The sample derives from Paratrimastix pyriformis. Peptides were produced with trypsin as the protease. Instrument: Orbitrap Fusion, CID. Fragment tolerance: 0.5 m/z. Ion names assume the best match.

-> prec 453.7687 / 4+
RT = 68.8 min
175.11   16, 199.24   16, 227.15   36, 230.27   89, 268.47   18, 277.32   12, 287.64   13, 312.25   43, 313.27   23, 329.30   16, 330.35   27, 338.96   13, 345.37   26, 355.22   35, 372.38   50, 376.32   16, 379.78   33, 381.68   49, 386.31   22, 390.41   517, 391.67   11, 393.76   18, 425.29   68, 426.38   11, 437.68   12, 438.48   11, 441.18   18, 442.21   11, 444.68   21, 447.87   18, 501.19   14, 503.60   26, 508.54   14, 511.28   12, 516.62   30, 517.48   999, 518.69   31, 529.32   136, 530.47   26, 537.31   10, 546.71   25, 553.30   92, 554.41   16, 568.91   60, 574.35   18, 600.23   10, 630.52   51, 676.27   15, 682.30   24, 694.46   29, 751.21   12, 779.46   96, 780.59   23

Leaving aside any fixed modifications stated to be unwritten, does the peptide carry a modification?
Yes, a TMT 6/10/11-plex tag on the N-terminus and a TMT 6/10/11-plex tag on K5.

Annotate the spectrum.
{"312.25": "y2", "425.29": "y3", "553.30": "y4", "682.30": "y5", "779.46": "y6", "390.41": "y6(2+)", "568.91": "y7(2+)", "529.32": "b3", "517.48": "b5(2+)", "630.52": "b7(2+)", "694.46": "b8(2+)", "426.38": "y3 iso1", "530.47": "b3 iso1", "554.41": "y4 iso1", "780.59": "y6 iso1"}

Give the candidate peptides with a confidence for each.
(tmt)-VEAFK(tmt)PEQLHR, 99%

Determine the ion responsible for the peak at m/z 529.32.
That peak, m/z 529.32, is b3: the first 3 residues (VEA), charge 1+.

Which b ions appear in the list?
b3, b5, b7 and b8.

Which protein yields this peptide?
Dynein heavy chain 1 (PAPYR_1981, A0ABQ8UXC6), residues 3932 to 3942.